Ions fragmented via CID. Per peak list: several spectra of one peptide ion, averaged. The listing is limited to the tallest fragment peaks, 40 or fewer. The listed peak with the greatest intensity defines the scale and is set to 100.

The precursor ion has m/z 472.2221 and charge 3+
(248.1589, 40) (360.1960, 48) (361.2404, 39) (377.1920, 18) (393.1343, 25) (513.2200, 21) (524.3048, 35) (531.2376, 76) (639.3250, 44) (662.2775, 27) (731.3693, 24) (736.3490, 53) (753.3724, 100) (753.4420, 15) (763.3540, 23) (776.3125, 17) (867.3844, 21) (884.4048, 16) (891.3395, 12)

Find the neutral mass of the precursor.
With 1.00728 as the proton mass, (m/z − 1.00728) × 3 = 1413.644 Da.

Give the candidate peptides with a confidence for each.
SKDEAMNDYITK
Estimated confidence: secure

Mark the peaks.
248.1589: y2, 361.2404: y3, 377.1920: y6^2+, 393.1343: internal-NDY, 513.2200: b5-18, 524.3048: y4, 531.2376: b5, 639.3250: y5, 662.2775: b6, 736.3490: y6-17, 753.3724: y6, 776.3125: b7, 867.3844: y7-17, 884.4048: y7, 891.3395: b8

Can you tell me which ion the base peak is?
mz=753.3724; ion=y6; description=the last 6 residues (NDYITK), charge 1+